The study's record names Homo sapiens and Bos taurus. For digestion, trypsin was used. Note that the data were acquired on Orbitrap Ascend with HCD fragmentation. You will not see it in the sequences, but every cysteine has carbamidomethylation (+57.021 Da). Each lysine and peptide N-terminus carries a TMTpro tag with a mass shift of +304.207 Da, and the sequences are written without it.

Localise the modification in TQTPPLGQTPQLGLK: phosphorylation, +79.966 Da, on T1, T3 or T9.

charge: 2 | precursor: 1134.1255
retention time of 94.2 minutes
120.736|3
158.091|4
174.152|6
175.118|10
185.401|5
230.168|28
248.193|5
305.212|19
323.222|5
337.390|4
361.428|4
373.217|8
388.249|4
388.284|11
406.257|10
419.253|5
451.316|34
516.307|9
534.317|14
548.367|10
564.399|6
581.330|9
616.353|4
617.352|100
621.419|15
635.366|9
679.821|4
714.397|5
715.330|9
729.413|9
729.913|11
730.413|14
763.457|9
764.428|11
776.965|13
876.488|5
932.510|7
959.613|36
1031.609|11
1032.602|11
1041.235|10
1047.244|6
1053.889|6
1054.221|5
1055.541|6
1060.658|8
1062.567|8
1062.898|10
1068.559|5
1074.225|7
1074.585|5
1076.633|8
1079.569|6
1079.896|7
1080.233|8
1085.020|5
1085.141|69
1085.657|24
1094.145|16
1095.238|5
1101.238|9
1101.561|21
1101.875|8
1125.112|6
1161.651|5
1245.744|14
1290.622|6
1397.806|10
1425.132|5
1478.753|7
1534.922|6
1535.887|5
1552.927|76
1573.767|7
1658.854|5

Looking at b1 at 406.257 and b2 at 534.317, the match is with T3, not with T1. The observation of y12^2 at 776.965, y9 at 1245.744 and y12 at 1552.927 is consistent with T3 and inconsistent with T9. T3 is the site: TQT(ph)PPLGQTPQLGLK.

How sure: confident
Fragment annotation: intact tag = 305.212, b1 = 406.257, y1 = 451.316, b2-18 = 516.307, b2 = 534.317, y2 = 564.399, b3-98 = 617.352, y3 = 621.419, b4-98 = 714.397, b3 = 715.330, y12^2 = 776.965, y6 = 959.613, y7 = 1060.658, precursor-98^2 = 1085.141, precursor-18^2 = 1125.112, y9 = 1245.744, b9-18 = 1290.622, y12-18 = 1534.922, y12-17 = 1535.887, y12 = 1552.927